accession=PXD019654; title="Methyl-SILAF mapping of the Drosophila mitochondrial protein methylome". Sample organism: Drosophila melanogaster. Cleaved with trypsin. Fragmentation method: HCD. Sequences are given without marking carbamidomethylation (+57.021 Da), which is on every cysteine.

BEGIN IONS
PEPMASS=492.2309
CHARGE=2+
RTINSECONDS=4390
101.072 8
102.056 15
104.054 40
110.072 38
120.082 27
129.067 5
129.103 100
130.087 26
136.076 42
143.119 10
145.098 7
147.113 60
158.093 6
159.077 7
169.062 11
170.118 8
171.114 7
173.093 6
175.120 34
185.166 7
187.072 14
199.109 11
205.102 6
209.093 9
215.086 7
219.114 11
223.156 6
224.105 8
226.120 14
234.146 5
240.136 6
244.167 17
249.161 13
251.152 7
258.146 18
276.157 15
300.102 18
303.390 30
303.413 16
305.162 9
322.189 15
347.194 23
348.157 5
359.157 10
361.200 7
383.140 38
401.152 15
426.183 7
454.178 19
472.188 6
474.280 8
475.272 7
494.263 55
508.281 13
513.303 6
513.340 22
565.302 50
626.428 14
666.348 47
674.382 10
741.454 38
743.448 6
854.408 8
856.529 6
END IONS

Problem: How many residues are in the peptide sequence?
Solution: 9 amino acid residues.

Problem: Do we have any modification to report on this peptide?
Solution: Negative.

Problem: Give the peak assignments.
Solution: y1 +K = 147.113; y2 +E = 276.157; y3 +A = 347.194; y4 +F = 494.263; y5 +A = 565.302; y6 +T = 666.348; y8 +GM = 854.408; b2 +EG = 187.072; y1-18 = 129.103; y1-17 = 130.087; y2-18 = 258.146; b2-18 = 169.062; b3-18 = 300.102; b4-18 = 401.152; b5-18 = 472.188; a1 = 102.056; a2 = 159.077; internal FAE = 348.157; imm. M = 104.054; imm. F = 120.082

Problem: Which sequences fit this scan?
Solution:
1. EGMTAFAEK, probability 0.99

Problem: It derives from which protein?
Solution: Probable enoyl-CoA hydratase, mitochondrial (Echs1, Q7JR58), residues 279 to 287.

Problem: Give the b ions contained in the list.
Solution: b2.

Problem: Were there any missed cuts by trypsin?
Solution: The peptide contains none.